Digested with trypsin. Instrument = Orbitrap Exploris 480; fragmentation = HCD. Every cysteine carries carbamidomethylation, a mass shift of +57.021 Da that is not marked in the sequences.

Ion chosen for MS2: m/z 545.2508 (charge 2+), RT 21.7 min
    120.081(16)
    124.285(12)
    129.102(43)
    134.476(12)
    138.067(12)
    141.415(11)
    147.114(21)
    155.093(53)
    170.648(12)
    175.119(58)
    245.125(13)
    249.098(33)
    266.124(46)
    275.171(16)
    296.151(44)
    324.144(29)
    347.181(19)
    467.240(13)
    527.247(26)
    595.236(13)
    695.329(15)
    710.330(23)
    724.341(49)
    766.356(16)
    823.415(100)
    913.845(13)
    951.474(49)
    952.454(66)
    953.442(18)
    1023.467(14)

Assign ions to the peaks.
147.114: y1 +K, 275.171: y2 +Q, 695.329: y6, 766.356: y7 +A, 952.454: y8 +W, 324.144: b2 +HW, 129.102: y1-H2O, 595.236: b5-H2O, 296.151: a2

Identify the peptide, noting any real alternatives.
HWAMSMAQK
Conf.: 0.99

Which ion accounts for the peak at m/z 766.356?
That's y7 at m/z 766.356, in other words the last 7 residues (AMSMAQK), charge 1+.